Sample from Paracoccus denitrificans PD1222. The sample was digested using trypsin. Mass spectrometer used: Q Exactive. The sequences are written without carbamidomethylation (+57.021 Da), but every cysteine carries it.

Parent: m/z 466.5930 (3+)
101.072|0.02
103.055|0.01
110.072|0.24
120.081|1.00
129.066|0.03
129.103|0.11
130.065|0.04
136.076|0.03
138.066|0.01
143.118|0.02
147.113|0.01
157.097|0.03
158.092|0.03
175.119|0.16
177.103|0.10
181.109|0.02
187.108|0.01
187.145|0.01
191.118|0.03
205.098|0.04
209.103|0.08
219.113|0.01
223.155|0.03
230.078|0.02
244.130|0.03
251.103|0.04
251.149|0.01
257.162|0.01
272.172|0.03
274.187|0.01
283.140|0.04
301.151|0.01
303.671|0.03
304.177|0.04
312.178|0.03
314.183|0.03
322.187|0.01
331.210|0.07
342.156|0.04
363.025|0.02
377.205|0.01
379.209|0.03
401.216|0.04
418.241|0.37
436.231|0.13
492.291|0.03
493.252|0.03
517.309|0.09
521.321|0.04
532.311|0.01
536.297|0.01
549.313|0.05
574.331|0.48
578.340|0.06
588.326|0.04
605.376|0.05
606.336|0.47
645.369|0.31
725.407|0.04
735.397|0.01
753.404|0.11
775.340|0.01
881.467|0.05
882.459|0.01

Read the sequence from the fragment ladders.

The precursor is at m/z 466.5930, its charge is 3+, and its neutral mass is 1396.757 Da.

Take water plus a proton (19.018) as the start and read the y series from the C-terminus:
y1 175.119: +156.101 = R
y2 274.187: +99.068 = V
y3 331.210: +57.023 = G
y4 418.241: +87.031 = S
y5 517.309: +99.068 = V
y6 574.331: +57.022 = G
y7 645.369: +71.038 = A
Taking the last y ion from MH+ leaves 752.40 = a gap that this step does not resolve

The b ladder begins at 1.007 (a proton) and is read from the N-terminus:
b2 209.103: +208.096 = a gap that fits A + H (order open)
b3 322.187: +113.084 = L/I
b4 379.209: +57.022 = G
b5 436.231: +57.022 = G
b6 549.313: +113.082 = L/I
b7 606.336: +57.023 = G
b8 753.404: +147.068 = F
b 881.467: +128.063 = a gap that fits Q, or A + G (order open)

That gives [gap 208.096]LGGLGFAGVSGVR; these steps do not settle the rest. Leu and Ile weigh the same, so both are written L.

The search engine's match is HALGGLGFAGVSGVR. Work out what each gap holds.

HA weighs 208.096, for the gap of 208.096.
Total: 1396.758 Da calculated, 1396.757 Da from the precursor.

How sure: confident, 99%
Peak labels:
mz,ion
101.072,internal AG-CO
110.072,imm H
120.081,imm F
129.066,internal AG
129.103,internal GV-CO
157.097,internal GV
158.092,y1-NH3
175.119,y1
177.103,internal GF-CO
181.109,a2
187.108,internal VS
191.118,internal FA-CO
205.098,internal GF
209.103,b2
219.113,internal FA
244.130,internal GVS
257.162,y2-NH3
274.187,y2
301.151,internal GVSG
303.671,b7++
304.177,b3-H2O
314.183,y3-NH3
322.187,b3
331.210,y3
377.205,b8++
379.209,b4
401.216,y4-NH3
418.241,y4
436.231,b5
517.309,y5
521.321,a6
549.313,b6
574.331,y6
578.340,a7
588.326,b7-H2O
606.336,b7
645.369,y7
725.407,a8
735.397,b8-H2O
753.404,b8
881.467,b10